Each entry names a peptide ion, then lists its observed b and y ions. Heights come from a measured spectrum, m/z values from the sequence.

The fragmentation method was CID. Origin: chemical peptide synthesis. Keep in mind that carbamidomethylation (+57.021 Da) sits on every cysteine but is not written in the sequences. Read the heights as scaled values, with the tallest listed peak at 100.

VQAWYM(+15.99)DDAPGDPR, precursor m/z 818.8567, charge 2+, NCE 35
- 272.1717[68] y2
- 299.1714[7] b3
- 364.1721[1] y7++
- 387.1987[2] y3
- 444.2201[3] y4
- 485.2507[8] b4
- 541.2729[99] y5
- 576.7349[2] y10++
- 612.3100[22] y6
- 648.3140[9] b5
- 669.7746[6] y11++
- 705.2932[15] y12++
- 727.3369[12] y7
- 769.3224[6] y13++
- 795.3494[10] b6
- 842.3639[11] y8
- 910.3763[9] b7
- 989.3993[22] y9
- 1025.4033[18] b8
- 1096.4404[88] b9
- 1152.4626[38] y10
- 1193.4932[3] b10
- 1250.5146[5] b11
- 1338.5419[20] y11
- 1365.5416[100] b12
- 1409.5791[27] y12
- 1462.5944[3] b13

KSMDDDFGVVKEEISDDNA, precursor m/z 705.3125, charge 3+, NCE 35
- 204.0979[1] y2
- 216.1343[1] b2
- 289.1180[1] b5++
- 319.1248[1] y3
- 347.1747[1] b3
- 420.1656[1] b7++
- 434.1518[2] y4
- 462.2017[1] b4
- 498.2106[5] b9++
- 521.1838[14] y5
- 547.7448[5] b10++
- 560.2618[3] y10++
- 577.2286[3] b5
- 609.7961[2] y11++
- 611.7922[15] b11++
- 634.2679[10] y6
- 638.3068[7] y12++
- 692.2556[4] b6
- 740.8348[29] b13++
- 763.3104[1] y7
- 769.3545[1] y14++
- 797.3769[100] b14++
- 839.3240[2] b7
- 840.8929[17] b15++
- 884.3814[2] y16++
- 892.3530[6] y8
- 896.3455[3] b8
- 898.4064[18] b16++
- 949.9017[11] y17++
- 955.9199[24] b17++
- 993.4177[39] y18++
- 995.4139[8] b9
- 1012.9413[28] b18++
- 1020.4480[4] y9
- 1094.4823[7] b10
- 1119.5165[1] y10
- 1222.5773[1] b11
- 1275.6063[1] y12
- 1480.6625[1] b13

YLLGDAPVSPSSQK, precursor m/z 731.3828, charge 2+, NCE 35
- 275.1714[1] y2
- 277.1547[12] b2
- 362.2034[1] y3
- 390.2387[5] b3
- 415.2243[2] y8++
- 447.2602[2] b4
- 449.2354[2] y4
- 450.7429[1] y9++
- 508.2564[1] y10++
- 536.7671[1] y11++
- 546.2882[24] y5
- 562.2871[12] b5
- 593.3091[48] y12++
- 633.3203[53] y6
- 633.3243[53] b6
- 649.8512[2] y13++
- 829.4414[100] y8
- 829.4454[100] b8
- 900.4785[26] y9
- 916.4775[10] b9
- 1013.5302[1] b10
- 1015.5055[11] y10
- 1072.5270[34] y11
- 1100.5623[1] b11
- 1185.6110[16] y12
- 1187.5942[4] b12
- 1298.6951[1] y13
- 1315.6528[2] b13

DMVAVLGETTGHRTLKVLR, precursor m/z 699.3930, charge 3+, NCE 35
- 247.0747[6] b2
- 258.1868[1] y4++
- 288.2030[1] y2
- 346.1431[9] b3
- 365.2527[1] y6++
- 387.2714[1] y3
- 417.1802[11] b4
- 443.3033[1] y7++
- 511.8327[2] y8++
- 515.3664[1] y4
- 516.2487[10] b5
- 540.3434[5] y9++
- 590.8673[4] y10++
- 606.2899[1] b12++
- 628.4504[2] y5
- 629.3327[7] b6
- 641.3911[11] y11++
- 684.3405[5] b13++
- 686.3542[3] b7
- 705.9124[4] y12++
- 729.4981[2] y6
- 734.4232[100] y13++
- 734.8643[100] b14++
- 790.9652[88] y14++
- 791.4063[88] b15++
- 815.3968[1] b8
- 840.4994[46] y15++
- 855.4538[1] b16++
- 876.0179[83] y16++
- 885.5992[1] y7
- 916.4445[2] b9
- 925.5522[26] y17++
- 961.5300[3] b18++
- 1017.4921[1] b10
- 1022.6581[1] y8
- 1074.5135[1] b11
- 1079.6796[1] y9
- 1180.7273[1] y10
- 1211.5725[1] b12
- 1281.7750[1] y11
- 1367.6736[1] b13
- 1468.7213[1] b14
- 1580.9231[1] y14

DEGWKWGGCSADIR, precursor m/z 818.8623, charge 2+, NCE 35
- 245.0768[2] b2
- 288.2030[56] y2
- 302.0983[7] b3
- 403.2299[2] y3
- 418.1900[1] y8++
- 430.1903[1] b7++
- 474.2671[1] y4
- 488.1776[12] b4
- 511.2296[1] y9++
- 561.2991[4] y5
- 575.2771[14] y10++
- 582.2324[1] b10++
- 616.2725[4] b5
- 668.3168[6] y11++
- 675.2644[1] b12++
- 696.8275[31] y12++
- 721.3298[4] y6
- 731.8065[1] b13++
- 761.3488[66] y13++
- 778.3512[16] y7
- 802.3519[23] b6
- 835.3727[67] y8
- 859.3734[4] b7
- 916.3948[1] b8
- 1021.4520[100] y9
- 1076.4254[2] b9
- 1149.5470[20] y10
- 1163.4575[1] b10
- 1234.4946[9] b11
- 1335.6262[1] y11
- 1349.5215[64] b12
- 1392.6477[1] y12
- 1462.6056[3] b13
- 1521.6903[1] y13

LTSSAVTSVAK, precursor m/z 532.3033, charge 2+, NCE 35
- 215.1390[26] b2
- 218.1499[2] y2
- 302.1711[1] b3
- 317.2183[2] y3
- 338.2054[1] y7++
- 381.7214[1] y8++
- 389.2031[3] b4
- 404.2504[16] y4
- 425.2375[8] y9++
- 460.2402[12] b5
- 475.7613[5] y10++
- 505.2980[24] y5
- 559.3086[5] b6
- 604.3665[39] y6
- 660.3563[4] b7
- 675.4036[13] y7
- 747.3883[1] b8
- 762.4356[11] y8
- 846.4567[1] b9
- 849.4677[100] y9
- 917.4938[4] b10
- 950.5153[4] y10

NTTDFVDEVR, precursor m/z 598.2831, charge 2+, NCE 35
- 175.1190[3] y1
- 216.0979[28] b2
- 274.1874[12] y2
- 317.1456[3] b3
- 382.7005[1] y6++
- 403.2299[11] y3
- 432.1725[12] b4
- 440.2140[1] y7++
- 518.2569[45] y4
- 541.2617[16] y9++
- 579.2409[11] b5
- 617.3253[37] y5
- 678.3093[15] b6
- 764.3937[38] y6
- 793.3363[6] b7
- 879.4207[56] y7
- 922.3788[5] b8
- 980.4683[100] y8
- 1021.4473[9] b9
- 1081.5160[1] y9

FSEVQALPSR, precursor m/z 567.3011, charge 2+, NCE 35
- 175.1190[1] y1
- 235.1077[6] b2
- 262.1510[3] y2
- 272.1661[1] y5++
- 336.1954[1] y6++
- 359.2037[100] y3
- 364.1503[8] b3
- 385.7296[2] y7++
- 450.2509[5] y8++
- 463.2187[20] b4
- 472.2878[34] y4
- 493.7669[59] y9++
- 543.3250[36] y5
- 591.2773[12] b5
- 662.3144[16] b6
- 671.3835[44] y6
- 770.4519[14] y7
- 775.3985[61] b7
- 872.4512[1] b8
- 899.4945[8] y8
- 959.4833[1] b9
- 986.5266[8] y9